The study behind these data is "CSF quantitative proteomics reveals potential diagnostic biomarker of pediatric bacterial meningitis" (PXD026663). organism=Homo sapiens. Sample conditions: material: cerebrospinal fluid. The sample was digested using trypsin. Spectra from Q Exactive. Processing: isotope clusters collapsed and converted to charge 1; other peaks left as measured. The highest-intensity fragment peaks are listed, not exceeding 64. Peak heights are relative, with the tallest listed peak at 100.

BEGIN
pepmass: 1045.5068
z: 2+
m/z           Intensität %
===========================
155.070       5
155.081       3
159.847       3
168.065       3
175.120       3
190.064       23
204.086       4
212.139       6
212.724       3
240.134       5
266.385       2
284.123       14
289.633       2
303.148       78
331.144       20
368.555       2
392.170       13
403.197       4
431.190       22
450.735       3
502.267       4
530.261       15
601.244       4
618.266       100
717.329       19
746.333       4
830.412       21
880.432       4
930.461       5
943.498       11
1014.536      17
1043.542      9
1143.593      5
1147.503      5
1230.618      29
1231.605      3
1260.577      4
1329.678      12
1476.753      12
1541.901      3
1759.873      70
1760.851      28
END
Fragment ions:
- y1 +R, 175.120
- y3 +GC[+57.0215], 392.170
- y5 +PE, 618.266
- y6 +V, 717.329
- y7 +L, 830.412
- y8 +L, 943.498
- y9 +A, 1014.536
- y10 +E, 1143.593
- y11 +S, 1230.618
- y12 +V, 1329.678
- y13 +F, 1476.753
- y16 +PGE, 1759.873
- y16 2+, 880.432
- b2 +[+57.0215]-C[+57.0215]L, 331.144
- b10, 1147.503
- b11 +L, 1260.577
- y5-NH3, 601.244
- a1, 190.064
- a2, 303.148
- PG internal, 155.081
- PGE internal, 284.123
- PGEF internal, 431.190
- PGEFV internal, 530.261
Best hit: [+57.0215]-C[+57.0215]LPGEFVSEALLVPEGC[+57.0215]R (70%)
Neutral mass: 2088.999 Da